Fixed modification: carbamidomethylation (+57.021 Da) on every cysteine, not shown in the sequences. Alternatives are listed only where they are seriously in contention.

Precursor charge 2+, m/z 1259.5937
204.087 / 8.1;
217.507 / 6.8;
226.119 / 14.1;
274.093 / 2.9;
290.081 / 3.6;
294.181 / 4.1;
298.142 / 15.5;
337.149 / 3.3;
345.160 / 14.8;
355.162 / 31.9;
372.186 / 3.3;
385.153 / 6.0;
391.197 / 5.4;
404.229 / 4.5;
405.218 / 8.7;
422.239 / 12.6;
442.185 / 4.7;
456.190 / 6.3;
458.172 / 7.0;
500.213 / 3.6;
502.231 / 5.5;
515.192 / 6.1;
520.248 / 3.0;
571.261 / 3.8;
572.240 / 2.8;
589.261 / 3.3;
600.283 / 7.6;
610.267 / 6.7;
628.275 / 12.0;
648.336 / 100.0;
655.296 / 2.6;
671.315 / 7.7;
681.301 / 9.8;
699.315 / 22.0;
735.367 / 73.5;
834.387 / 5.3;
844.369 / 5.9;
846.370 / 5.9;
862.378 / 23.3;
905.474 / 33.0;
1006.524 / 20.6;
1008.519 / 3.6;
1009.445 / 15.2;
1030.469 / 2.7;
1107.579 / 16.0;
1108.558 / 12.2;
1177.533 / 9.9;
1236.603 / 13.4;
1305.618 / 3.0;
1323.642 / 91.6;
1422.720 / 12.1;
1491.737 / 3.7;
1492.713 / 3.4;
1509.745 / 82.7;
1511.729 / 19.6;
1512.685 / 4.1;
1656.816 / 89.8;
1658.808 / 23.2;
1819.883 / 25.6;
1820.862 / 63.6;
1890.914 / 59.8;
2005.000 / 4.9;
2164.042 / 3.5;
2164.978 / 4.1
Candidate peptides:
* GPAECLAYFSVSETTGLSPEQFK (very high, 99%)
Modified residues: only the fixed ones
Chemical formula: C112H168N26O38S
Error: -0.2 ppm
Intensity explained: 81%
Protein match: Calcium-transporting ATPase (atp2a1l, A0A2R8RK22)
Position in protein: 8-30
Protein's organism: Danio rerio
Identified fragments: 226.12 b3 | 290.08 EC internal | 294.18 y2 | 298.14 PAE internal | 337.15 b4-H2O | 345.16 CLA internal | 355.16 b4 | 404.23 y3-H2O | 405.22 y3-NH3 | 422.24 y3 | 458.17 PAEC internal | 502.23 PEQF internal | 515.19 b5 | 600.28 a6 | 610.27 b6-H2O | 628.28 b6 | 648.34 y5 | 671.32 a7 | 681.30 b7-H2O | 699.32 b7 | 735.37 y6 | 834.39 a8 | 844.37 b8-H2O | 862.38 b8 | 905.47 y8 | 1006.52 y9 | 1009.45 b9 | 1107.58 y10 | 1177.53 b11-H2O | 1236.60 y11 | 1323.64 y12 | 1422.72 y13 | 1491.74 y14-H2O | 1492.71 y14-NH3 | 1509.75 y14 | 1512.69 b14 | 1656.82 y15 | 1819.88 y16 | 1890.91 y17 | 2164.04 y19

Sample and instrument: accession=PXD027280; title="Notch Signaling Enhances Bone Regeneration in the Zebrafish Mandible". Organism: Danio rerio. The sample: material: regenerating mandible tissue. The digesting enzyme was trypsin. The mass spectrometer used for acquisition was Q Exactive HF. Charge deconvolution was applied to those fragments whose charge was readable.